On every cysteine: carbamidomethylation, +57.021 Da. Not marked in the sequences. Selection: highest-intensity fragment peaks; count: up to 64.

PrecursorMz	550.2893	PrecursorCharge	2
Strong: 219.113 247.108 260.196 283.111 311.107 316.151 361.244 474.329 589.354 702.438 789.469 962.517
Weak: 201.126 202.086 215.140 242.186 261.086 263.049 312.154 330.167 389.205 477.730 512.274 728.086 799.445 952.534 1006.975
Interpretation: M[+15.9949]YSLDLTLK
Assignment confidence: confident
Molecular formula: C49H82N10O16S | Intensity explained: 71% | Backbone bonds with an ion: 7 of 8 | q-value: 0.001 | Source protein: UPF0367 protein SYNPCC7002_A0153 (SYNPCC7002_A0153, B1XM20) | Position in protein: 1-9 | Stretches of unproven order: L8-K9
Assigned peaks:
mz,ion
215.140,int LT
242.186,y2-H2O
247.108,b2-CH4SO
260.196,y2
283.111,a2
311.107,b2
312.154,int DLT-H2O
316.151,int SLD
330.167,int DLT
361.244,y3
474.329,y4
589.354,y5
702.438,y6
789.469,y7
952.534,y8

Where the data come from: The study's record names Synechococcus sp. and Picosynechococcus sp. PCC 7002. Recorded for this sample: strain: PCC 7002; material: cells; medium: A+ medium, 37 °C, continuous light; treatment: biotin-phenol 2.5 mM 30 min then H2O2 10 mM 1 min (APEX2 labelling); extract: streptavidin enrichment of biotinylated proteins, on-bead trypsin digest. Cleavage enzyme: trypsin. Instrument of acquisition: Q Exactive HF-X. These are deconvoluted peaks, so an ion of higher charge, the precursor included, can appear at its 1+ m/z.